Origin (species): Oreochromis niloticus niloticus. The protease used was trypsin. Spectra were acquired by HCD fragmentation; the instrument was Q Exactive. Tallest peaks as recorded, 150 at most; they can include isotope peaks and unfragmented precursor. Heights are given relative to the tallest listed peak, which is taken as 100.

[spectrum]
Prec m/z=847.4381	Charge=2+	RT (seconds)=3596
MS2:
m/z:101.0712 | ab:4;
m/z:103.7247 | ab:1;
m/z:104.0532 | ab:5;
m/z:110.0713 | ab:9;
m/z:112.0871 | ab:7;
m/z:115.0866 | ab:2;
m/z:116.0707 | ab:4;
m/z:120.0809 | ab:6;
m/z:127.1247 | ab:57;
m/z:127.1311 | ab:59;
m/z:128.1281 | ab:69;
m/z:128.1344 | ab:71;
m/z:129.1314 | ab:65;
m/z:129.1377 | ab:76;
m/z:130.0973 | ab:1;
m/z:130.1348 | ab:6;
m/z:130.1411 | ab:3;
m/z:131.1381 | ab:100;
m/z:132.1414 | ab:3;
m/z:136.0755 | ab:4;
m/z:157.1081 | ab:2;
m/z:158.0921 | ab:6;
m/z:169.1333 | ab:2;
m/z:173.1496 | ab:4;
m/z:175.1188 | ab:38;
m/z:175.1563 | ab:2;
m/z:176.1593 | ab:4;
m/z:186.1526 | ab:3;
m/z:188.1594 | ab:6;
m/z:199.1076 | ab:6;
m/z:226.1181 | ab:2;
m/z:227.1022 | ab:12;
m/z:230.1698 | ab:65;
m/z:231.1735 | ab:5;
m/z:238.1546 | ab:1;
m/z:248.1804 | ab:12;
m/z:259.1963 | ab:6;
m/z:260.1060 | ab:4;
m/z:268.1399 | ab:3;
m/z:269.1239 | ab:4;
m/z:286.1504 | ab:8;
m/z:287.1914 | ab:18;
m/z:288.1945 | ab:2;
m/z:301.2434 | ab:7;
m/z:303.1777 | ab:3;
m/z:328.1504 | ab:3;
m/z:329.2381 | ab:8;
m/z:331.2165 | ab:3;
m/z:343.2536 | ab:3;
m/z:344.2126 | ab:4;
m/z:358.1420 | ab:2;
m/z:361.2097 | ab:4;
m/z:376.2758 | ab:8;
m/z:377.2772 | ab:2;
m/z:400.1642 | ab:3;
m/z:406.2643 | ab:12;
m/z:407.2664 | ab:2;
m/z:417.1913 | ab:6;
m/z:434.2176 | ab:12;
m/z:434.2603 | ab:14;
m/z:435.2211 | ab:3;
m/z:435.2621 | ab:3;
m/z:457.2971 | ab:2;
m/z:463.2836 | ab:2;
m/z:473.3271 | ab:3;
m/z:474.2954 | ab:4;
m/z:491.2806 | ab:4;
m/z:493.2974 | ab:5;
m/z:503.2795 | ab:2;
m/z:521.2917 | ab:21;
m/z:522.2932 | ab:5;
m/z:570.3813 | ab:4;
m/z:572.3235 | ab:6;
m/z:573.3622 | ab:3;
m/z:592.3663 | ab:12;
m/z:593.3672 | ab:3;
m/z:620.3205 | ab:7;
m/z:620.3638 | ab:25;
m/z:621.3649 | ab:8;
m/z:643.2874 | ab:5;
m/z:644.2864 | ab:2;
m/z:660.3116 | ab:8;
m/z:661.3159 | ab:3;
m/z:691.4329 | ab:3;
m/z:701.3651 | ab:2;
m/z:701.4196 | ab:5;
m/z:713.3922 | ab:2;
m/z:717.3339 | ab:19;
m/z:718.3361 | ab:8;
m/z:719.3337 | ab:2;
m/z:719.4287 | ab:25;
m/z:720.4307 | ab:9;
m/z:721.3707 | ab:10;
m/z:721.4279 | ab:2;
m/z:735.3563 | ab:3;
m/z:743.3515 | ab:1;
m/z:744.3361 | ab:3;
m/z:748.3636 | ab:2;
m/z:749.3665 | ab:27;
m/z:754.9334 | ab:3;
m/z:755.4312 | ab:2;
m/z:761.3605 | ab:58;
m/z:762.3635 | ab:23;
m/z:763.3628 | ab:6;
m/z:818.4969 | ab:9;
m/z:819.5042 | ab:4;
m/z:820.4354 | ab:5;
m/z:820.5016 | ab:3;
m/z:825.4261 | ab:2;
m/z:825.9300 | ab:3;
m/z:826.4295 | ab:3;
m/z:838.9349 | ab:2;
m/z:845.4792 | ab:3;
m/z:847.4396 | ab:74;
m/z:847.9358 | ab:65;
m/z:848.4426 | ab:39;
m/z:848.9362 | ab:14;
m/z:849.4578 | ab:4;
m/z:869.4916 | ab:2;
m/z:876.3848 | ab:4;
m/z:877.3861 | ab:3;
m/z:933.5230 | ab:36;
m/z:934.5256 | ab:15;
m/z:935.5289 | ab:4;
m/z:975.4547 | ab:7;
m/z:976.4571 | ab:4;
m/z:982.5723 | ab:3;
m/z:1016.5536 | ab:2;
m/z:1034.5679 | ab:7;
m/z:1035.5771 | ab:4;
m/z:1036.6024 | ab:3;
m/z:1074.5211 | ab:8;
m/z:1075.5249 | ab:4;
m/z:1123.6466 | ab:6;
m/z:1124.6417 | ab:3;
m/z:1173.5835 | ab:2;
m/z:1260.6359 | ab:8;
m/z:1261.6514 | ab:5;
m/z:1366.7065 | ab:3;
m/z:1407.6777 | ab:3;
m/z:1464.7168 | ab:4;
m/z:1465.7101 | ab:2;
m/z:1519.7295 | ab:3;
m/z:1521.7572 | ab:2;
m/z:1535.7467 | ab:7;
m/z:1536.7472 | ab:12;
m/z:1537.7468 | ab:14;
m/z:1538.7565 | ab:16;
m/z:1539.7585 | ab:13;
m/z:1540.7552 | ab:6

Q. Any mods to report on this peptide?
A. Affirmative: a TMT 6/10/11-plex tag on the N-terminus.

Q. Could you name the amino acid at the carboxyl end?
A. R, arginine.

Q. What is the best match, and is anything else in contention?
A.
- [TMT6plex]-GFSVVVDTPEMQR (very strong, 99%)

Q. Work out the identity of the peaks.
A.
131.1381: reporter
129.1377: reporter
847.4396: prec(2+)
128.1344: reporter
128.1281: reporter
847.9358: prec(2+) 13C
230.1698: cleaved tag
129.1314: reporter
127.1311: reporter
761.3605: y(6)
127.1247: reporter
848.4426: prec(2+) 13C2
175.1188: y(1)
933.5230: b(7)
620.3638: b(4)
719.4287: b(5)
762.3635: y(6) 13C
521.2917: b(3)
287.1914: b(1)
934.5256: b(7) 13C
434.2603: b(2)
227.1022: int(PE)
406.2643: a(2)
434.2176: y(3)
592.3663: a(4)
720.4307: b(5) 13C
818.4969: b(6)
1074.5211: y(9)
660.3116: y(5)
1260.6359: y(11)
621.3649: b(4) 13C
286.1504: y(2)-NH3
975.4547: y(8)
1034.5679: b(8)
112.0871: immonium R-NH3
130.1348: reporter
763.3628: y(6) 13C2
120.0809: immonium F
199.1076: int(TP)
417.1913: y(3)-NH3
158.0921: y(1)-NH3
259.1963: a(1)
701.4196: b(5)-H2O
104.0532: immonium M
231.1735: cleaved tag 13C
493.2974: a(3)
522.2932: b(3) 13C
643.2874: y(5)-NH3
1035.5771: b(8) 13C
819.5042: b(6) 13C
101.0712: immonium Q
260.1060: int(MQ)
876.3848: y(7)
935.5289: b(7) 13C2
976.4571: y(8) 13C
1075.5249: y(9) 13C
435.2211: y(3) 13C
303.1777: y(2)
130.1411: reporter
593.3672: a(4) 13C
744.3361: y(6)-NH3
877.3861: y(7) 13C
132.1414: reporter 13C
435.2621: b(2) 13C
661.3159: y(5) 13C
820.5016: b(6) 13C2
691.4329: a(5)
328.1504: int(TPE)
838.9349: prec-NH3(2+)
407.2664: a(2) 13C
358.1420: int(PEM)
1173.5835: y(10)
503.2795: b(3)-H2O
288.1945: b(1) 13C
644.2864: y(5)-NH3 13C
157.1081: y(1)-H2O
1016.5536: b(8)-H2O
721.4279: b(5) 13C2
743.3515: y(6)-H2O